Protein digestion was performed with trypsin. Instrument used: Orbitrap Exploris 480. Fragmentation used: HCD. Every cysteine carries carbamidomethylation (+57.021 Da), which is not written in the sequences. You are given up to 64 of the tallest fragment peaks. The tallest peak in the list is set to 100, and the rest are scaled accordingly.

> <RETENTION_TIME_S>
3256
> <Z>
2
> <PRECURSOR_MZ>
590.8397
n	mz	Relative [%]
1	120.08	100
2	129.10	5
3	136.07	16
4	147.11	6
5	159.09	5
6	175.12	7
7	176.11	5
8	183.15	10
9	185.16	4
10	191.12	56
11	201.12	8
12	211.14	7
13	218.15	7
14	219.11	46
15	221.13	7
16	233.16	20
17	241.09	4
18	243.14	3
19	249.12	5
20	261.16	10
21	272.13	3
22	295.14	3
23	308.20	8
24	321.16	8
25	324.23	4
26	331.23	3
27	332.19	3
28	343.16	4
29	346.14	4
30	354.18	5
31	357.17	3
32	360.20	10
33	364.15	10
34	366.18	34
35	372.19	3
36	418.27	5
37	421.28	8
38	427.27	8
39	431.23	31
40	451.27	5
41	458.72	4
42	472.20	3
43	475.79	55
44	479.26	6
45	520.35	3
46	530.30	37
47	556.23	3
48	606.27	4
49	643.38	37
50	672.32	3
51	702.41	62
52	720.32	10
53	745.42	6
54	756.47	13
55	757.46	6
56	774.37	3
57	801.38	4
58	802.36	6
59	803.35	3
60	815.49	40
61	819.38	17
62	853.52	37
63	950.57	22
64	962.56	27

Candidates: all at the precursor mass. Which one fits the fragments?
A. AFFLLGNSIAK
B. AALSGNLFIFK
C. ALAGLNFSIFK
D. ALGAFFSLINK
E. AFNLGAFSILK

A
Tally of matched b and y ions: 10 for A, 1 for B, 1 for C, 2 for D and 3 for E.

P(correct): 99%
Ions assigned: 120.08 Imm-F | 702.41 y7 | 191.12 a2 | 219.11 b2 | 815.49 y8 | 366.18 b3 | 962.56 y9 | 233.16 int. FL-CO | 261.16 int. FL | 201.12 y2-NH3 | 218.15 y2 | 479.26 b4 | 147.11 y1 | 129.10 y1-H2O | 451.27 a4 | 418.27 y4 | 295.14 int. FF | 331.23 y3